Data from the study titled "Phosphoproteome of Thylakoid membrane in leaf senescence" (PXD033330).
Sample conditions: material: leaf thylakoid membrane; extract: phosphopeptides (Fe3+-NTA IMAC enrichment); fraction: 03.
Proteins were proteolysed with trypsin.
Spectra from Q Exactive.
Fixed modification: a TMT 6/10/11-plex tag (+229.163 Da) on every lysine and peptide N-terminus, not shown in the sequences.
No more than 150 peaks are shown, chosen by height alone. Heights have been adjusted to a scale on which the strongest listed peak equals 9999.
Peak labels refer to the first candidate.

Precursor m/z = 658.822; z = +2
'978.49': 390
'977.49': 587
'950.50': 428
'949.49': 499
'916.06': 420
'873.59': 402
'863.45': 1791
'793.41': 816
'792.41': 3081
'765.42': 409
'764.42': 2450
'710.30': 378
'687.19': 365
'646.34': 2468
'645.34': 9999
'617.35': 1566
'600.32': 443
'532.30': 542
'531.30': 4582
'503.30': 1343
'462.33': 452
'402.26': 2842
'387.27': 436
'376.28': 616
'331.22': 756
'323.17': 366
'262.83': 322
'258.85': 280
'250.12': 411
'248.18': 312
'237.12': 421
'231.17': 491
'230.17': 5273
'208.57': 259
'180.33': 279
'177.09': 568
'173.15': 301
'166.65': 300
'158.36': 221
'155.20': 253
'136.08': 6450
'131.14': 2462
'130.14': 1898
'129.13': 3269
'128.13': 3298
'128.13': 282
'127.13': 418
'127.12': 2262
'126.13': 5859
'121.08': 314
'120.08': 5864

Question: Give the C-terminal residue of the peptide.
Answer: Glycine, written G.

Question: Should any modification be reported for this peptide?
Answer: No, there is none to report.

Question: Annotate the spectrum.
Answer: y2 = 177.09, b1 = 331.22, b2 = 402.26, b3 = 531.30, b4 = 645.34, b5 = 792.41, b6 = 863.45, b7 = 977.49, a3 = 503.30, a4 = 617.35, a5 = 764.42, a7 = 949.49, immonium F = 120.08, immonium Y = 136.08, intact tag = 230.17, reporter ion = 126.13, reporter ion = 127.12, reporter ion = 127.13, reporter ion = 128.13, reporter ion = 128.13, reporter ion = 129.13, reporter ion = 130.14, reporter ion = 131.14, immonium F iso1 = 121.08, intact tag iso1 = 231.17, b3 iso1 = 532.30, b4 iso1 = 646.34, a5 iso1 = 765.42, b5 iso1 = 793.41, a7 iso1 = 950.50, b7 iso1 = 978.49

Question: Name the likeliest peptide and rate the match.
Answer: TAENFANYTG
How sure: secure, 99%

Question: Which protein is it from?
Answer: Chlorophyll a-b binding protein, chloroplastic (AN1_LOCUS1714, A0A654EA44), residues 181 to 190 (other genes whose proteins hold it: 3).

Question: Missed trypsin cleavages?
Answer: There are none.

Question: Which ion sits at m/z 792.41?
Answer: The ion at m/z 792.41 is b5, corresponding to the first 5 residues (TAENF), charge 1+.

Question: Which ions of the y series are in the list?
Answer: y2.